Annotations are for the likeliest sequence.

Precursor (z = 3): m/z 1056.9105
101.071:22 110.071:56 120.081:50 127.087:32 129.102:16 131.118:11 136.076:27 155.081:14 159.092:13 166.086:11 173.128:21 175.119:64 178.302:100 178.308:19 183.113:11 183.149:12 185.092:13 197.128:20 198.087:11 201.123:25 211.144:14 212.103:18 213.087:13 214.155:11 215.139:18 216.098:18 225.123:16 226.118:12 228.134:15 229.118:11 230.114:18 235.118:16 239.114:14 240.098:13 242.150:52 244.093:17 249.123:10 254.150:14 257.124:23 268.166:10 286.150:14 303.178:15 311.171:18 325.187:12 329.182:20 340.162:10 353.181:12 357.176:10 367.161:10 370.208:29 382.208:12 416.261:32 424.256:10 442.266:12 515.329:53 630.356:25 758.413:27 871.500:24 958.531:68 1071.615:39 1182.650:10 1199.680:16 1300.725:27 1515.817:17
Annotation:
m/z 175.119: y1
m/z 303.178: y2
m/z 416.261: y3
m/z 515.329: y4
m/z 630.356: y5
m/z 758.413: y6
m/z 871.500: y7
m/z 958.531: y8
m/z 1071.615: y9
m/z 1199.680: y10
m/z 1300.725: y11
m/z 1515.817: y13
m/z 242.150: b2
m/z 370.208: b3
m/z 286.150: y2-NH3
m/z 1182.650: y10-NH3
m/z 225.123: b2-NH3
m/z 353.181: b3-NH3
m/z 214.155: a2
m/z 311.171: internal LNT-H2O
m/z 329.182: internal LNT
m/z 357.176: internal LQD
m/z 442.266: internal LNTL
m/z 101.071: imm. Q
Peptide candidates:
1) LQQLNTLLASLQQTTSQTQLSLQDVIQR [99%]
Modifications: none
Mass error: -1.7 ppm
Share of listed intensity explained: 45%
Cleavages seen: 14 of 27
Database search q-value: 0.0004
Protein: Cubilin (O3P69_001286, A0AAW0URK2)
Residues: 775-802
Taxon: Scylla paramamosain

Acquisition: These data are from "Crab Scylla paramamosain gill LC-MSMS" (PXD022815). Sample source (organism): Scylla paramamosain. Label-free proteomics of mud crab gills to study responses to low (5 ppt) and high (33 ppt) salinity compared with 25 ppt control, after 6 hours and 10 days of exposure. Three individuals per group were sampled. Digest: trypsin. MS instrument: Orbitrap Fusion Lumos | fragmentation: HCD.